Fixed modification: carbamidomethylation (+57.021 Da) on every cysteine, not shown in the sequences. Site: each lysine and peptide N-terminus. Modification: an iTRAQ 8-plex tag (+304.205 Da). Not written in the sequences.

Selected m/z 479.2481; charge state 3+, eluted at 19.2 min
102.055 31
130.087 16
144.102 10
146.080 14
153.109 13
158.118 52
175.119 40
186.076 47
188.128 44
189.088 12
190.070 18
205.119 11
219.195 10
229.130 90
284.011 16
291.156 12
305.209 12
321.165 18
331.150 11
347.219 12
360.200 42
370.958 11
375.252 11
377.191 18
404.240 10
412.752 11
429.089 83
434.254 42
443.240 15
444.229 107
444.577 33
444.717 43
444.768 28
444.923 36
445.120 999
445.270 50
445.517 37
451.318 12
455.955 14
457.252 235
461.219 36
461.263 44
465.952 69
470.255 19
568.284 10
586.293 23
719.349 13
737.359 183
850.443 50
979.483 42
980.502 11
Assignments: 175.119: y1, 360.200: y4, 457.252: y5, 229.130: y5^2+, 586.293: y6, 434.254: b1, 737.359: b4, 850.443: b5, 979.483: b6, 568.284: y6-H2O, 719.349: b4-H2O, 102.055: Imm-E, 305.209: tag ion, 980.502: b6 M+1
Candidates: {"ESTDLEPGAGR": "99%"}
Modifications: only the fixed ones
Chemical formula: C52[13C]7H98N17[15N]O23
Precursor error: -2.3 ppm
Explained intensity: 29%
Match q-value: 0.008
Neutral mass: 1434.722 Da
Stretches of unproven order: S2-D4, G8-G10

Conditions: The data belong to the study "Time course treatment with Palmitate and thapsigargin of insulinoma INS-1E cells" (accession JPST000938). Sample: Rattus rattus. The sample: material: INS-1E insulinoma cells; strain: INS-1E. Proteins were subjected to digestion with trypsin. Instrument: LTQ Orbitrap Velos, HCD.